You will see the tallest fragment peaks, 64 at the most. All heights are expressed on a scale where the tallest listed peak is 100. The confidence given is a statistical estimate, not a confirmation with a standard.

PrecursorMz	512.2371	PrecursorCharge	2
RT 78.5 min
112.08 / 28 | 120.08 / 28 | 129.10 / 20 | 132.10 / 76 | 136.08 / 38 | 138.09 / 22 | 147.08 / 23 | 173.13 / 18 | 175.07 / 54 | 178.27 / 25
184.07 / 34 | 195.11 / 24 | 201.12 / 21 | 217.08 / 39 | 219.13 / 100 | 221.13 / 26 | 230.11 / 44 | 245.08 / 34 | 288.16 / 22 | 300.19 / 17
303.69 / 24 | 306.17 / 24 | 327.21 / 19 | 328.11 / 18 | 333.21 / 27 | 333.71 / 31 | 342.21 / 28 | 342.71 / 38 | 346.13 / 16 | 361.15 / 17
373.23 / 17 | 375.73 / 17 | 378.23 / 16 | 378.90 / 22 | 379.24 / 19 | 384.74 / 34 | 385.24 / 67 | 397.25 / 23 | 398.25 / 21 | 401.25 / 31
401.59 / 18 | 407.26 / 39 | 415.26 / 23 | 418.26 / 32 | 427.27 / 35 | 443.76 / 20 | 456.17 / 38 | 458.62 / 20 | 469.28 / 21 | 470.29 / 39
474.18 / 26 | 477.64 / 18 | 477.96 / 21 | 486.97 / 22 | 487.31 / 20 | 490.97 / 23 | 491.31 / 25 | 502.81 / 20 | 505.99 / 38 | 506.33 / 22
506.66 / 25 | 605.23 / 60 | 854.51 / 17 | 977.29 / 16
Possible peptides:
1. DETQMISSL (99%)
Molecular formula: C41H70N10O18S
Monoisotopic mass: 1022.4590 Da
Bonds covered: 7 of 8
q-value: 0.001
Species: Homo sapiens
Order taken from the database: D1-E2
Labelled peaks: 132.10: y1 | 201.12: y2-H2O | 217.08: a2 | 219.13: y2 | 245.08: b2 | 288.16: y3-H2O | 306.17: y3 | 328.11: b3-H2O | 346.13: b3 | 361.15: int. TQM | 456.17: b4-H2O | 474.18: b4 | 605.23: b5

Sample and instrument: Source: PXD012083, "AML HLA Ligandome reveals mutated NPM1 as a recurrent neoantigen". Organism: Homo sapiens. Recorded for this sample: clinical group: acute myeloid leukemia; extract: HLA-bound peptides (immunoprecipitation). Protease treatment was omitted before the peptides were measured. Fragmentation mode: HCD.